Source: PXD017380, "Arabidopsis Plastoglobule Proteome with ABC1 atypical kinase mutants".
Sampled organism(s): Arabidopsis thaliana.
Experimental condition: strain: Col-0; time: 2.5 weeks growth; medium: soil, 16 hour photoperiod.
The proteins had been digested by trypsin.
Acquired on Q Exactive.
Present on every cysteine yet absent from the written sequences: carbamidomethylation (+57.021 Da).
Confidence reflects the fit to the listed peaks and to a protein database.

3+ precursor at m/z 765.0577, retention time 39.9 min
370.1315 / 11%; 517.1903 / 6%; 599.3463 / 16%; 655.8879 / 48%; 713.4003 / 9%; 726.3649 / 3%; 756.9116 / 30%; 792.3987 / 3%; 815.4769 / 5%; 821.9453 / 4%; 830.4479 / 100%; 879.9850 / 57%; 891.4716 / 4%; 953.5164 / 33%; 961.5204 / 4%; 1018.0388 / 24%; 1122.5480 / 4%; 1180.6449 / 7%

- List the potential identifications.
  EEEFVFSDIPERPVPSLFR, probability 0.99

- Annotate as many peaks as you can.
  - 370.1315: b3-H2O
- 517.1903: b4-H2O
- 599.3463: y10^2
- 655.8879: y11^2
- 713.4003: y12^2
- 756.9116: y13^2
- 815.4769: y7
- 821.9453: y14-NH3^2
- 830.4479: y14^2
- 879.9850: y15^2
- 953.5164: y16^2
- 1018.0388: y17^2
- 1180.6449: y10-NH3

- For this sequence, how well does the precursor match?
  We calculate m/z 765.0548, so the error is +3.8 ppm.

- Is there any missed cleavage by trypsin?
  No missed cleavages.

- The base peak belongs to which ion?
  m/z 830.4479 is labelled y14^2, which refers to the last 14 residues (FSDIPERPVPSLFR), charge 2+.